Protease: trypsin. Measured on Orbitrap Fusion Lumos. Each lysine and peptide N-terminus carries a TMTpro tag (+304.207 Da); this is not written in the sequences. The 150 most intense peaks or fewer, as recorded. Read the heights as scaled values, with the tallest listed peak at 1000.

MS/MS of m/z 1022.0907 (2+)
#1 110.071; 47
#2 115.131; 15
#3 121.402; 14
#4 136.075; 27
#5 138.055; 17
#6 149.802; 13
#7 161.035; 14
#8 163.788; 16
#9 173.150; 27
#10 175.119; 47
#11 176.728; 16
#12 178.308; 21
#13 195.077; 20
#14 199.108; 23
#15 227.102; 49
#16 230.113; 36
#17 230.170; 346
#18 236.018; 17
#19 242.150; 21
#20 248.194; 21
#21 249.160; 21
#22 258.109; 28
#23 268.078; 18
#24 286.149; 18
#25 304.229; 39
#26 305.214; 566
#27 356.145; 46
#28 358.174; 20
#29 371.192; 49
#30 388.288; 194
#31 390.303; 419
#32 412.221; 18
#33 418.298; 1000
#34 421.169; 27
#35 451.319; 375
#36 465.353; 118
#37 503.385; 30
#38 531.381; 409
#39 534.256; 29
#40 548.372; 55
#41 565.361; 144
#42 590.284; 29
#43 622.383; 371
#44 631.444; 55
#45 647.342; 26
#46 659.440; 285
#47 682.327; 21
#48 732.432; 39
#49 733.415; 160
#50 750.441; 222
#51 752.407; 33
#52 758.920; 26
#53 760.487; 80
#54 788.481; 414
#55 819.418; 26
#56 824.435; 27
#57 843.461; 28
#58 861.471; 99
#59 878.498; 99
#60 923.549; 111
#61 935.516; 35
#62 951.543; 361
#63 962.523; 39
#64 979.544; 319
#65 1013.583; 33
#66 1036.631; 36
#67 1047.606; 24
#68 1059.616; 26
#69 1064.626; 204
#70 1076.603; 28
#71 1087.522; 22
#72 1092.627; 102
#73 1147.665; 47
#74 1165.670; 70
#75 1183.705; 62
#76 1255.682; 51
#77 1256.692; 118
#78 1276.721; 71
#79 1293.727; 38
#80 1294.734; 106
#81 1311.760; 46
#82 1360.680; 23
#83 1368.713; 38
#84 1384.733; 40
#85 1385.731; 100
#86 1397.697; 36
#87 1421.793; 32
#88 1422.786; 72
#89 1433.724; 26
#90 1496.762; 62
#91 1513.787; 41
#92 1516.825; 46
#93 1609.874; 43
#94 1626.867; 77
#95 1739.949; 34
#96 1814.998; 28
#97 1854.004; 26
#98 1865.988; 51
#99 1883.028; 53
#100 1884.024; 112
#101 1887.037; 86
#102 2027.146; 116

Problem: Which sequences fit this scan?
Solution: ILQEYITQQGNK
Probability correct: 99%

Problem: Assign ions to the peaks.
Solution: {"418.30": "b1", "305.21": "cleaved tag", "390.30": "a1", "788.48": "b4", "531.38": "b2", "451.32": "y1", "622.38": "y3", "951.54": "b5", "979.54": "y6", "659.44": "b3", "750.44": "y4", "1064.63": "b6", "733.42": "y4-NH3", "565.36": "y2", "923.55": "a5", "1092.63": "y7", "878.50": "y5", "861.47": "y5-NH3", "760.49": "a4", "1165.67": "b7", "631.44": "a3", "1255.68": "y8", "371.19": "LQE internal", "1147.67": "b7-H2O", "1384.73": "y9", "732.43": "y4-H2O", "962.52": "y6-NH3", "1293.73": "b8", "1036.63": "a6", "230.11": "TQ internal", "1013.58": "p-NH3^2+", "1421.79": "b9", "503.39": "a2", "534.26": "LQEY internal", "258.11": "QE internal", "136.08": "immonium Y", "421.17": "QEY internal", "1047.61": "b6-NH3", "242.15": "LQ internal", "358.17": "TQQ internal"}

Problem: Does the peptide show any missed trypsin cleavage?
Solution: None were missed.

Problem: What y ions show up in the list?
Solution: y1, y2, y3, y4, y5, y6, y7, y8 and y9.